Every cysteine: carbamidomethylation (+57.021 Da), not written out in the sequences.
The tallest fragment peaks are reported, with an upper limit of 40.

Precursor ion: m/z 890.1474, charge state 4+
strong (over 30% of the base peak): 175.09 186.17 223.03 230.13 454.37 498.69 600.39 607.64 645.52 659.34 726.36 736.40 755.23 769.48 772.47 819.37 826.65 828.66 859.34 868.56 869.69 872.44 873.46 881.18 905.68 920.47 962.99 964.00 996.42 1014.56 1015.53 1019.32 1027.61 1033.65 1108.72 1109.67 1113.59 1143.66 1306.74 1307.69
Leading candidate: HPCTICSSAVTQYQDATETTSADICDDKNIR
Confidence in the match: 99%
Close rivals: none
Chemical formula: C143H229N43O57S3 | Error: +2.8 ppm | Cleavages seen: 11 of 30 | From protein: LicD/FKTN/FKRP nucleotidyltransferase domain-containing protein (Tb11.01.6180, Q381Y0) | Residues: 25-55 | Organism: Trypanosoma brucei | Measured neutral mass: 3556.560 Da | Order not shown by the fragments: H1-C6, S7-A9, T11-Q12, Y13-Q14, A16-T20, S21-D23, C25-D26, D27-I30
Annotated peaks: [(962.99, "y17 2+"), (1014.56, "b9"), (920.47, "y7"), (1108.72, "y19 2+"), (1113.59, "b10"), (175.09, "y1"), (645.52, "y5"), (1306.74, "y11"), (1033.65, "y8"), (1307.69, "y11 iso1"), (769.48, "b6"), (905.68, "y16 2+")]

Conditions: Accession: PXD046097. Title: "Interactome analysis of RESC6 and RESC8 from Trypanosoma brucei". The sample analysed here came from Trypanosoma brucei. The peptides come from proteins digested with trypsin. How were the spectra acquired? On Orbitrap Fusion Lumos, using HCD. Fragment tolerance: 0.5 m/z.